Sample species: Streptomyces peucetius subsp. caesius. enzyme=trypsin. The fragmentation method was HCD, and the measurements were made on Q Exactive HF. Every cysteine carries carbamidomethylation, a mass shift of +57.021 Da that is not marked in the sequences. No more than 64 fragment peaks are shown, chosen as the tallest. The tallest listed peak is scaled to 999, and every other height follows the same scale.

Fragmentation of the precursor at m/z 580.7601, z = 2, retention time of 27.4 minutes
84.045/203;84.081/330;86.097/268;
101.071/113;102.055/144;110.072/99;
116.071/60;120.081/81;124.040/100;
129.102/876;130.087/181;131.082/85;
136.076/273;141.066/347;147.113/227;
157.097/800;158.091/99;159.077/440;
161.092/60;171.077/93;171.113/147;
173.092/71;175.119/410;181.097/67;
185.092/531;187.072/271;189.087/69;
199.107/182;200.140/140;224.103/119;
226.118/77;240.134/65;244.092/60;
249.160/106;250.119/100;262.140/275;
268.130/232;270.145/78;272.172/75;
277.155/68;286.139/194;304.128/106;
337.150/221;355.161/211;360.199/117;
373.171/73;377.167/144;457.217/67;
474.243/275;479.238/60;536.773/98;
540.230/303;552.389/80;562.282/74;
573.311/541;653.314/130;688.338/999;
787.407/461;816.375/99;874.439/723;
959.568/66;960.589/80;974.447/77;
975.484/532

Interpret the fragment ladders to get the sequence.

Precursor at m/z 580.7601 and 2+, hence neutral mass 1159.506 Da.

y series, reading in from the C-terminus, initial value water plus a proton (19.018):
y1 147.113: +128.095 = K
y2 262.140: +115.027 = D
y3 377.167: +115.027 = D
y4 540.230: +163.063 = Y
y5 653.314: +113.084 = L/I
y6 816.375: +163.061 = Y
y8 974.447: +158.072 = possibly A + S, or G + T
Taking the last y ion from MH+ leaves 186.07 = possibly W, or A + D, or E + G

Series: b; read from: N-terminus; start: a proton (1.007):
b? 187.072: +186.065 = possibly W, or A + D, or E + G
b? 244.092: +57.020 = G

Across the two ladders, b 244.092 to the complement of y 816.375: 101.05 = T

Result: [186.065 Da]GTYLYDDK, incomplete where a mass is shown. L stands for leucine or isoleucine, which have the same mass.

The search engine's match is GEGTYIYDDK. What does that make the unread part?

GE accounts for the 186.065 gap (calc. 186.064).
Total: 1159.503 Da calculated, 1159.506 Da from the precursor.

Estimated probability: 99%
What each peak is:
ion	m/z
immonium E-H2O	84.05
immonium K-NH3	84.08
immonium L/I	86.10
immonium E	102.06
y1-H2O	129.10
y1-NH3	130.09
immonium Y	136.08
y1	147.11
a2	159.08
b2	187.07
b3	244.09
y2	262.14
y3	377.17
y4	540.23
y5	653.31
y6	816.38
y8	974.45